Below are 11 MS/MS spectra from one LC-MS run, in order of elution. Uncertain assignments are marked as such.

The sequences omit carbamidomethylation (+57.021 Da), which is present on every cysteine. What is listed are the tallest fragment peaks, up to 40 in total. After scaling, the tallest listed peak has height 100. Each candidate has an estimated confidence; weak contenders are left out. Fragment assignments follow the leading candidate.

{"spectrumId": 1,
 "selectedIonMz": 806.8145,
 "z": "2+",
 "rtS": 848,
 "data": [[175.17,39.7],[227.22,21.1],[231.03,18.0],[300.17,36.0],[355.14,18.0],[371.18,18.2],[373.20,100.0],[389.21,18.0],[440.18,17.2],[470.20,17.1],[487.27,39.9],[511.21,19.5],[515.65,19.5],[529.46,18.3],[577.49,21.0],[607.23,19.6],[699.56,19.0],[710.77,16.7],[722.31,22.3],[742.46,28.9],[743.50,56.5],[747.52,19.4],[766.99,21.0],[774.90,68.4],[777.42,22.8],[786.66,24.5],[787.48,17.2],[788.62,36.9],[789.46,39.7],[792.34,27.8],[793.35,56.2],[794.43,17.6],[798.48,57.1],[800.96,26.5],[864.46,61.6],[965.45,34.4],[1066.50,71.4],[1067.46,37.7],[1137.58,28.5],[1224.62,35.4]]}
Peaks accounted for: 175.17: y1 +R | 607.23: y5 | 722.31: y6 +D | 793.35: y7 +A | 864.46: y8 +A | 965.45: y9 +T | 1066.50: y10 +T | 1137.58: y11 +A | 1224.62: y12 +S | 231.03: b2 +DD | 389.21: b4 +SA | 300.17: b3-H2O | 371.18: b4-H2O | 794.43: y7 M+1 | 1067.46: y10 M+1
Assignment: DDSASATTAADDDSDR
ID confidence: very strong, 99%
Chemical formula: C59H93N19O34
Matched intensity: 40%

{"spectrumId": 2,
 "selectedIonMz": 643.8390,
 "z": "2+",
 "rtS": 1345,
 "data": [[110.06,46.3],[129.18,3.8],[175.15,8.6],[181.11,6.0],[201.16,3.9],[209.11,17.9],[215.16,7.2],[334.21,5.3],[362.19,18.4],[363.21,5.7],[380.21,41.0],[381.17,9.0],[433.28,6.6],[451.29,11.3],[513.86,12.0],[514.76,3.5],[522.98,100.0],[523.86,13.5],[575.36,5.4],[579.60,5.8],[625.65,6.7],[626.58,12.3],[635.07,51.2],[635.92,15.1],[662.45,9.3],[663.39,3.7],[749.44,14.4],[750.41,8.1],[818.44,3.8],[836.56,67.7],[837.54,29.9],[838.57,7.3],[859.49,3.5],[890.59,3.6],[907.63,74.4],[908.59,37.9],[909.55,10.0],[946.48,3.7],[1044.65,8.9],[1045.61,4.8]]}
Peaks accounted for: 175.15: y1 +R | 575.36: y5 | 662.45: y6 +S | 749.44: y7 +S | 836.56: y8 +S | 907.63: y9 +A | 1044.65: y10 +H | 522.98: y10^2 | 579.60: y11^2 +L | 380.21: b3 +ELH | 451.29: b4 +A | 818.44: y8-H2O | 890.59: y9-NH3 | 513.86: y10-H2O^2 | 362.19: b3-H2O | 433.28: b4-H2O | 215.16: a2 | 635.07: prec-H2O^2 | 110.06: imm(H) | 381.17: b3 M+1 | 663.39: y6 M+1 | 750.41: y7 M+1 | 837.54: y8 M+1 | 908.59: y9 M+1 | 1045.61: y10 M+1
Assignment: ELHASSSSSLLR
ID confidence: very strong, 99%
Chemical formula: C53H91N17O20
Matched intensity: 83%

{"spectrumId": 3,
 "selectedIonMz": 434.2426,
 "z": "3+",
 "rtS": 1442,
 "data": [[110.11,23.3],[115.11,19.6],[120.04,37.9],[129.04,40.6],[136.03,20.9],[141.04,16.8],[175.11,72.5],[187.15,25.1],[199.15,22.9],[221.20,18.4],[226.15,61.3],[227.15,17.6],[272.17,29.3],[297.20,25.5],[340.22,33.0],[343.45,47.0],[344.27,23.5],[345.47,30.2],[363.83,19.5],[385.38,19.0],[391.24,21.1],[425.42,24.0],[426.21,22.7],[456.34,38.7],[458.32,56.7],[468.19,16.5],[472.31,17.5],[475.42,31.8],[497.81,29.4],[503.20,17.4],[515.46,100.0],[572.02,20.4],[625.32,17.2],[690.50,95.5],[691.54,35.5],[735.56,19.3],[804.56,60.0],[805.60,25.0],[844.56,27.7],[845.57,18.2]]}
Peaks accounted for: 175.11: y1 +R | 456.34: y4 +LAP | 690.50: y6 +PH | 804.56: y7 +N | 572.02: y10^2 +IPQ | 141.04: b2-H2O | 272.17: y2 or b3 | 297.20: y5^2 or b6-H2O^2 | 515.46: y9^2 or b10^2 | 110.11: imm(H) | 691.54: y6 M+1 | 805.60: y7 M+1
Assignment: GTIPQNPHLAPR
ID confidence: weak, 50%
Competing matches: GTLPQNPHLAPR, weak, 50%

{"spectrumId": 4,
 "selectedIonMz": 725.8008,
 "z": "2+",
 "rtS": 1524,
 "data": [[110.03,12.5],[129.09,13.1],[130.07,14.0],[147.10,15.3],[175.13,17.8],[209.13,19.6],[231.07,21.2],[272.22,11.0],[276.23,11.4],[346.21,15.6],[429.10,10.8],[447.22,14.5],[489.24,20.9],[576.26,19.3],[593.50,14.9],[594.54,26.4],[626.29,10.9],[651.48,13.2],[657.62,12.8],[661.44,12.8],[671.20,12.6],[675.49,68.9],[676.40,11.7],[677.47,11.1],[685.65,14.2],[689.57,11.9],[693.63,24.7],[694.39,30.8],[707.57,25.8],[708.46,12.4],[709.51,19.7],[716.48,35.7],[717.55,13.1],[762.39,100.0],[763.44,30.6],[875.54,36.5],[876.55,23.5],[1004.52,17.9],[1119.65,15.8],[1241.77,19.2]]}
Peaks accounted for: 175.13: y1 +R | 489.24: y4 +ANE | 675.49: y6 +GE | 762.39: y7 +S | 875.54: y8 +L | 1004.52: y9 +E | 1119.65: y10 +D | 231.07: b2 +DD | 447.22: b4 +TD | 576.26: b5 +E | 689.57: b6 +L | 429.10: b4-H2O | 671.20: b6-H2O | 716.48: prec-H2O^2 | 676.40: y6 M+1 | 763.44: y7 M+1 | 876.55: y8 M+1
Assignment: DDTDELSGEANER
ID confidence: very strong, 99%
Chemical formula: C55H87N17O29
Matched intensity: 56%

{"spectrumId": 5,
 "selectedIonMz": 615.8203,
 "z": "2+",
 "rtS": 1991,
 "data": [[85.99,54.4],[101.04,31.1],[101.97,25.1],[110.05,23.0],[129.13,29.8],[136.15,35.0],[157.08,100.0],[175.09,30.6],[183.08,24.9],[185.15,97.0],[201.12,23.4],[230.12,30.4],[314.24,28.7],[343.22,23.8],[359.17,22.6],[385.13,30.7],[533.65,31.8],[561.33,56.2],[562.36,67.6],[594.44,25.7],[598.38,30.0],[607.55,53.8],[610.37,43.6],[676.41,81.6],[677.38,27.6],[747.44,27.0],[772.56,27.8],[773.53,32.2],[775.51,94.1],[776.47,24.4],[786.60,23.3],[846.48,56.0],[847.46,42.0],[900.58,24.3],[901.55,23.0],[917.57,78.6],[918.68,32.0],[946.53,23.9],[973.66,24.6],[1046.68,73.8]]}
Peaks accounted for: 175.09: y1 +R | 561.33: y5 | 676.41: y6 +D | 775.51: y7 +V | 846.48: y8 +A | 917.57: y9 +A | 1046.68: y10 +E | 185.15: b2 +AL | 314.24: b3 +E | 385.13: b4 +A | 900.58: y9-NH3 | 157.08: a2 or y1-H2O | 85.99: imm(L/I) | 677.38: y6 M+1 | 776.47: y7 M+1 | 918.68: y9 M+1
Assignment: ALEAAVDEGTVR
ID confidence: very strong, 99%
Chemical formula: C51H87N15O20
Matched intensity: 54%

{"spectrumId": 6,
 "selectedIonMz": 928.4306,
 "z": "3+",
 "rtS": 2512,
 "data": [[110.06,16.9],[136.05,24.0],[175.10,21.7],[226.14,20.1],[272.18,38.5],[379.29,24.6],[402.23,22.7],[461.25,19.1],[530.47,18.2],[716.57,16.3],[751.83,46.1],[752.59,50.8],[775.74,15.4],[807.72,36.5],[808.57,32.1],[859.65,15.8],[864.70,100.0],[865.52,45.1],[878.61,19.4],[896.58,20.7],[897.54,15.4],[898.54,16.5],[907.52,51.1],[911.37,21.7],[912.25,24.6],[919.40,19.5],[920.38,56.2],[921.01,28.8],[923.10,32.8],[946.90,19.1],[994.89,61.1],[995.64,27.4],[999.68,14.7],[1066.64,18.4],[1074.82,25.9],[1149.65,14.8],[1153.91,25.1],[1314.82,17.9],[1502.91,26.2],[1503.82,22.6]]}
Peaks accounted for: 175.10: y1 +R | 272.18: y2 +P | 1149.65: y9 | 1502.91: y12 +PQQ | 751.83: y12^2 | 864.70: y14^2 +PQ | 994.89: y16^2 +PY | 1074.82: y17^2 +C | 1153.91: y19^2 +SA | 461.25: b4-NH3 | 110.06: imm(H) | 136.05: imm(Y) | 1503.82: y12 M+1
Assignment: QGYESACPYPQPQQHAQQYLHPR
ID confidence: strong, 90%
Chemical formula: C122H175N37O37S
Matched intensity: 39%

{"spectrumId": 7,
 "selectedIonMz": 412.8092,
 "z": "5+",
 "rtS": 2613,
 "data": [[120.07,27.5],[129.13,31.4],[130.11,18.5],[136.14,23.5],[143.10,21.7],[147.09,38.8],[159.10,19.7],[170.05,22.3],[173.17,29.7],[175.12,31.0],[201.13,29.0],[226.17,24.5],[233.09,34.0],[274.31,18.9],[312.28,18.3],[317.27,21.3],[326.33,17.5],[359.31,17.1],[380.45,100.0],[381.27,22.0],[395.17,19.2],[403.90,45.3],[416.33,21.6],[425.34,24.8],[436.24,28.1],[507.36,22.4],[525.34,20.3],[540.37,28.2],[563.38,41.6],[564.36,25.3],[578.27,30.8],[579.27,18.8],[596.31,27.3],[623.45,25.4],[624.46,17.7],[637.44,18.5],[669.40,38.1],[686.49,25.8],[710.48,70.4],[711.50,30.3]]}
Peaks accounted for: 175.12: y1 +R | 312.28: y2 +H | 425.34: y3 +L | 540.37: y4 +D | 669.40: y5 +E | 159.10: b2 +AS | 525.34: b6 | 596.31: b7 +A
Assignment: ASHAASAPQVTAADIEDLHR
ID confidence: strong, 90%
Chemical formula: C86H138N28O31
Matched intensity: 18%

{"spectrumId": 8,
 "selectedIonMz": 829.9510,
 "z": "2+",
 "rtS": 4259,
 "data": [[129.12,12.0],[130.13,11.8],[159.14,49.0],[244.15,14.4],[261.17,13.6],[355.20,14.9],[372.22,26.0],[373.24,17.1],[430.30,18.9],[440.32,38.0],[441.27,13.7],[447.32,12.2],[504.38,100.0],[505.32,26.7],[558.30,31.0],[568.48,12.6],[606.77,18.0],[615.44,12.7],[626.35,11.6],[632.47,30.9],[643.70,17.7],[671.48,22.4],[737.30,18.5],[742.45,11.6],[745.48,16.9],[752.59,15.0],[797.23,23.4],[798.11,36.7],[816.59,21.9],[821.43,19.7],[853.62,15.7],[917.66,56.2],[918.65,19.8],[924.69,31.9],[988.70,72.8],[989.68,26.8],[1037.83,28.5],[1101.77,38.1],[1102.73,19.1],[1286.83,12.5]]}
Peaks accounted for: 504.38: y4 | 632.47: y5 +K | 745.48: y6 +I | 816.59: y7 +A | 917.66: y8 +T | 988.70: y9 +A | 1101.77: y10 +L | 1286.83: y12 +GQ | 737.30: y13^2 +W | 373.24: b3 +ADW | 430.30: b4 +G | 558.30: b5 +Q | 671.48: b6 +L | 742.45: b7 +A | 129.12: y1-H2O | 355.20: b3-H2O | 615.44: y5-NH3 or y11^2 | 505.32: y4 M+1 | 918.65: y8 M+1 | 989.68: y9 M+1 | 1102.73: y10 M+1
Assignment: ADWGQLATAIKPM[Oxidation]LK
ID confidence: very strong, 99%
Chemical formula: C75H123N19O21S
Matched intensity: 59%

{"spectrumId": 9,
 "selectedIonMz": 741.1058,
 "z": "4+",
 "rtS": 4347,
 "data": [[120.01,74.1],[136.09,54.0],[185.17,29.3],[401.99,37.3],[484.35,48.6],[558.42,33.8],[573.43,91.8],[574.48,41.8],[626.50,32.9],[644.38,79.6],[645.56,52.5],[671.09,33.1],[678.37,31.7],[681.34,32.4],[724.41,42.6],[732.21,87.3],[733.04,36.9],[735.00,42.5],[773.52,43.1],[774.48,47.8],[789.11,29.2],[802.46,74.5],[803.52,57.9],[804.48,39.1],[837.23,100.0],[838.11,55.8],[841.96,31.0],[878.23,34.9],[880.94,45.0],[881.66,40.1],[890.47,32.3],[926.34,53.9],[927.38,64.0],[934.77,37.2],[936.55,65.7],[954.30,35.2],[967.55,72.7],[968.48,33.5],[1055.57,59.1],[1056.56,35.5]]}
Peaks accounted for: 773.52: y7 | 967.55: y9 +PP | 732.21: y14^2 | 837.23: y16^2 +PI | 880.94: y17^2 +S | 954.30: y18^2 +F | 724.41: b7 | 1055.57: b10 +PSF | 120.01: imm(F) | 968.48: y9 M+1 | 1056.56: b10 M+1
Assignment: GGIHDEDPSFFSPISTAVHPPVGGCQPR
ID confidence: strong, 90%
Chemical formula: C130H193N37O41S
Matched intensity: 32%

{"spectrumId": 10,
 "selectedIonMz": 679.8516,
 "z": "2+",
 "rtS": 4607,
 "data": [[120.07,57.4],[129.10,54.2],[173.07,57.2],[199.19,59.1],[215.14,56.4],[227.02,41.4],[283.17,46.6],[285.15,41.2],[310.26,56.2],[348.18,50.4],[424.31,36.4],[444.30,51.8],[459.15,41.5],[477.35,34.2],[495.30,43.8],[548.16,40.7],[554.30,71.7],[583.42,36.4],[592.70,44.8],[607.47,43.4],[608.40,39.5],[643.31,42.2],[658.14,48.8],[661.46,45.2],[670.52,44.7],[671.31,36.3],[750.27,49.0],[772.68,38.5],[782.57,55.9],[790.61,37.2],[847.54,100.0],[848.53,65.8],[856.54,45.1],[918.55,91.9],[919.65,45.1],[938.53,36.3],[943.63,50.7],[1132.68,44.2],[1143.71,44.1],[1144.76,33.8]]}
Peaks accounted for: 348.18: y4 | 495.30: y5 +F | 856.54: y8 +TLF | 943.63: y9 +S | 1143.71: y11 +SL | 199.19: b2-NH3 | 285.15: b3-H2O | 120.07: imm(F) | 1144.76: y11 M+1
Assignment: TNSLSTLFFGGSK
ID confidence: strong, 90%
Chemical formula: C61H95N15O20
Matched intensity: 22%

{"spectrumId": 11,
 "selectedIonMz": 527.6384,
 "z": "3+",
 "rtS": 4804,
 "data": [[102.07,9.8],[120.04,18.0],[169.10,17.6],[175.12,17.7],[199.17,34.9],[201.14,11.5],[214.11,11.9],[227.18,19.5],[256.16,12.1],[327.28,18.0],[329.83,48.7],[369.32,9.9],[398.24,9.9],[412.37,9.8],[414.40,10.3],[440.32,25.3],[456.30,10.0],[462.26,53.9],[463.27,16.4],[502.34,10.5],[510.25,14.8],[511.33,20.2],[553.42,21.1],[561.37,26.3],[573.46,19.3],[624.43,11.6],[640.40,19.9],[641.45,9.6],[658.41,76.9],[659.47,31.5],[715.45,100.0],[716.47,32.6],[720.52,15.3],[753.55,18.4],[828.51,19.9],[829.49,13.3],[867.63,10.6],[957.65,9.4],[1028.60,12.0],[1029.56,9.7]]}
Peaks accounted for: 175.12: y1 +R | 462.26: y4 +SAE | 561.37: y5 +V | 658.41: y6 +P | 329.83: y6^2 | 715.45: y7 +G | 828.51: y8 +L | 957.65: y9 +E | 1028.60: y10 +A | 227.18: b2 +IL | 369.32: b4 +AA | 440.32: b5 +A | 553.42: b6 +L | 624.43: b7 +A | 753.55: b8 +E | 640.40: y6-H2O | 199.17: a2 | 412.37: a5 | 463.27: y4 M+1 | 641.45: y6-H2O M+1 | 659.47: y6 M+1 | 716.47: y7 M+1 | 829.49: y8 M+1 | 1029.56: y10 M+1
Assignment: ILAAALAELGPVSAER
ID confidence: very strong, 99%
Chemical formula: C70H121N19O22
Matched intensity: 75%

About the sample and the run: Source organism: Toxoplasma gondii. Cleavage enzyme: trypsin. Recorded on Orbitrap Eclipse. Expect fragment mass errors of up to 0.5 m/z.